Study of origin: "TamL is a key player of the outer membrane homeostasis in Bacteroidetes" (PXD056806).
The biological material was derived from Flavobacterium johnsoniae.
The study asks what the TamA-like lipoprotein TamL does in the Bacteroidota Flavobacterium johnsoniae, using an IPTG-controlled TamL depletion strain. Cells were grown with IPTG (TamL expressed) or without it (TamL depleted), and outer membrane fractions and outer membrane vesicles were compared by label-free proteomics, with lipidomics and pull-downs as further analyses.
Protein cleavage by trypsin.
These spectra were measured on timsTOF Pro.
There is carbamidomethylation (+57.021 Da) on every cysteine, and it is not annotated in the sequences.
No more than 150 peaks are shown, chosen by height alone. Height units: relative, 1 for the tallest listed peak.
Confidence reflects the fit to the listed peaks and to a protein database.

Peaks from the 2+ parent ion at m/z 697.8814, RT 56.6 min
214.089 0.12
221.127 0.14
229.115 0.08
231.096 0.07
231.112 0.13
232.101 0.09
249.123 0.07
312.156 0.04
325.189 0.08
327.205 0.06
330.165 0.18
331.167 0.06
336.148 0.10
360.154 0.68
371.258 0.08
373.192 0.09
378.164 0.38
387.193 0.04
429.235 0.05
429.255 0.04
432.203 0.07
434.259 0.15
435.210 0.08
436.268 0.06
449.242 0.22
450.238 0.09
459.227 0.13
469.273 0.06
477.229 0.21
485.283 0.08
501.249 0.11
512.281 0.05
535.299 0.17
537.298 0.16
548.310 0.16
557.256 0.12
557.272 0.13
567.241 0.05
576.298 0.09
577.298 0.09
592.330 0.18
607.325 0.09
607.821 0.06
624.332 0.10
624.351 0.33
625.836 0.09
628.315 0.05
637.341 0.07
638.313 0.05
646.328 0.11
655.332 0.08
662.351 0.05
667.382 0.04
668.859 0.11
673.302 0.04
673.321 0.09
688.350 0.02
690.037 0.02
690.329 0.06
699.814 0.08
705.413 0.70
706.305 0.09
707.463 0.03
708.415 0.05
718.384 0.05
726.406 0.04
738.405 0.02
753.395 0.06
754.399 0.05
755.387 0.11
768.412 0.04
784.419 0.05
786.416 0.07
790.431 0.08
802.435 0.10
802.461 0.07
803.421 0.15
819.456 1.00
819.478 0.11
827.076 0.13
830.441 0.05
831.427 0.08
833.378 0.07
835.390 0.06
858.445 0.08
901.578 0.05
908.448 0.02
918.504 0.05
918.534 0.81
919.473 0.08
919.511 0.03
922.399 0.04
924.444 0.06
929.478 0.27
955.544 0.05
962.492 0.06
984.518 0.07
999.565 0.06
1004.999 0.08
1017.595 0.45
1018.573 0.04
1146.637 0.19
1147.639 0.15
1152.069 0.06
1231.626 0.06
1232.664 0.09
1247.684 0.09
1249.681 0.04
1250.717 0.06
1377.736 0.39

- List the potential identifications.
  {"FTEVVNLGTTSVK": "99%"}

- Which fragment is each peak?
  * 221.127 = a2
* 231.096 = int(TE)
* 231.112 = b2-H2O
* 249.123 = b2
* 312.156 = int(TEV-H2O)
* 330.165 = int(TEV)
* 331.167 = int(TEV) M+1
* 360.154 = b3-H2O
* 378.164 = b3
* 429.235 = int(TEVV)
* 434.259 = y4
* 449.242 = a4
* 459.227 = b4-H2O
* 477.229 = b4
* 535.299 = y5
* 548.310 = a5
* 576.298 = b5
* 592.330 = y6
* 624.351 = y12²⁺
* 673.321 = b6-NH3
* 705.413 = y7
* 786.416 = b7-NH3
* 802.435 = y8-NH3
* 803.421 = b7
* 819.456 = y8
* 918.534 = y9
* 999.565 = y10-H2O
* 1017.595 = y10
* 1146.637 = y11
* 1147.639 = y11 M+1
* 1231.626 = b12-NH3
* 1247.684 = y12